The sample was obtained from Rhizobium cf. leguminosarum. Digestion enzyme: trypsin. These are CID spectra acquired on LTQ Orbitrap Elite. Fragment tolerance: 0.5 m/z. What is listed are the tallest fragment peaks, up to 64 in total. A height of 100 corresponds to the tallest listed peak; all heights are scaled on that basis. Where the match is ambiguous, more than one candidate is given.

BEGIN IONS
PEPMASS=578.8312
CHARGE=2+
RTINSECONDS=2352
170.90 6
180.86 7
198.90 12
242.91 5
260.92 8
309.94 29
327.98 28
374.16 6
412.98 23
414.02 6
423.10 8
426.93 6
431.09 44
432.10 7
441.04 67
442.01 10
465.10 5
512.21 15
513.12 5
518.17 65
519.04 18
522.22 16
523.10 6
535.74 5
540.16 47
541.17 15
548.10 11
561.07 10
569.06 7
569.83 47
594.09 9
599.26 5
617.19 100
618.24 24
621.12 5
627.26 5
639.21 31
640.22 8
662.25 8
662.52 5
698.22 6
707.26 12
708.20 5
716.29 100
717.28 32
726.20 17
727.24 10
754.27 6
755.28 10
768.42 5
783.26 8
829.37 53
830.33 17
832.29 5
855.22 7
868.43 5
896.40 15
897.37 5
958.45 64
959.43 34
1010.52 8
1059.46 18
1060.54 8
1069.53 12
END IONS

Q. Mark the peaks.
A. y2 +NK at 260.92, y3 +I at 374.16, y4 +G at 431.09, y5 +S at 518.17, y6 +V at 617.19, y7 +V at 716.29, y8 +I at 829.37, y9 +E at 958.45, y10 +T at 1059.46, b2 +PT at 198.90, b3 +E at 327.98, b4 +I at 441.04, b5 +V at 540.16, b6 +V at 639.21, b7 +S at 726.20, b8 +G at 783.26, b9 +I at 896.40, b10 +N at 1010.52, y2-H2O at 242.91, y6-H2O at 599.26, b2-H2O at 180.86, b3-H2O at 309.94, b4-H2O at 423.10, b5-H2O at 522.22, a2 at 170.90, a5 at 512.21, a8 at 755.28, a9 at 868.43, precursor-H2O²⁺ at 569.83, y4 iso1 at 432.10, b4 iso1 at 442.01, y5 iso1 at 519.04, b5-H2O iso1 at 523.10, b5 iso1 at 541.17, y6 iso1 at 618.24, b6 iso1 at 640.22, y7 iso1 at 717.28, b7 iso1 at 727.24, y8 iso1 at 830.33, b9 iso1 at 897.37, y9 iso1 at 959.43, y10 iso1 at 1060.54

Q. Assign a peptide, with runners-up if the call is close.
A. PTEIVVSGINK
Confidence: very high, 99%
Not ruled out: none

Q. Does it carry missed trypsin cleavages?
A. It has none.

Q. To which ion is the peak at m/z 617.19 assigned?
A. At m/z 617.19: y6, corresponding to the last 6 residues (VSGINK), charge 1+.